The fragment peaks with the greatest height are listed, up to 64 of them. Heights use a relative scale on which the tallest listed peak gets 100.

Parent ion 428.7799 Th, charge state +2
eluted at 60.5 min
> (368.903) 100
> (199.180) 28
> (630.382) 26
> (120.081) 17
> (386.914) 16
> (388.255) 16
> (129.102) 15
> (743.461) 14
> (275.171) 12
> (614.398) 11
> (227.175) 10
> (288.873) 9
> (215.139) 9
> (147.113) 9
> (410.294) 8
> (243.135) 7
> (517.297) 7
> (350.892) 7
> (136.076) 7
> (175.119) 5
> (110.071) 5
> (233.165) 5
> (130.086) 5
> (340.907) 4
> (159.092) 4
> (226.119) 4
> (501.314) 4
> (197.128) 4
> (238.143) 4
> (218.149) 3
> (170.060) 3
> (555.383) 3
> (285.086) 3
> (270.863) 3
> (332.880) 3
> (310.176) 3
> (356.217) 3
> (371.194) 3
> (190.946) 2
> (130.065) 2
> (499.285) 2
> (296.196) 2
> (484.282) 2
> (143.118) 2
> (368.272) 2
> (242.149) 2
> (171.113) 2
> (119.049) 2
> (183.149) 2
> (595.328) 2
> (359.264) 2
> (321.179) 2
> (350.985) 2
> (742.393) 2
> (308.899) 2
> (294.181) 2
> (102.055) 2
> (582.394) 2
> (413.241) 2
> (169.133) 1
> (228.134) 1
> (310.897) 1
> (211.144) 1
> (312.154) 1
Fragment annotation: [(102.06, "imm. E"), (129.10, "y1-H2O+"), (130.09, "y1-NH3+"), (147.11, "y1+"), (199.18, "a2+"), (218.15, "y2+"), (227.18, "b2+"), (242.15, "internal-IGA"), (275.17, "y3+"), (356.22, "internal-LLE"), (371.19, "internal-EIGA"), (388.26, "y4+"), (413.24, "internal-LEIG"), (499.29, "y5-H2O+"), (517.30, "y5+"), (630.38, "y6+"), (743.46, "y7+")]
Proposed sequence: ILLEIGAK (0.99)
Mods: none
Chemical formula: C40H73N9O11
Calculated mass: 855.5430 Da
Intensity explained: 35%
Bonds covered: 7 of 7
From protein: 1-phosphatidylinositol 4,5-bisphosphate phosphodiesterase beta-3 (PLCB3, Q01970)
Residues: 229-236
Protein's organism: Homo sapiens
Residues whose order the peaks leave open: none

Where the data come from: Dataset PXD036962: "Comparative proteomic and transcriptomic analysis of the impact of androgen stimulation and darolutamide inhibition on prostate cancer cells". Species of origin: Homo sapiens. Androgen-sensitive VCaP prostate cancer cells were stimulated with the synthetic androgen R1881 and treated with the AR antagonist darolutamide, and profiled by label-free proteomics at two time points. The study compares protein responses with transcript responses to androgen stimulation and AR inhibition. The sample: strain: VCaP; material: prostate cancer cell line. Peptides were generated by digestion with trypsin. MS2 spectra: HCD, acquired on Q Exactive Plus.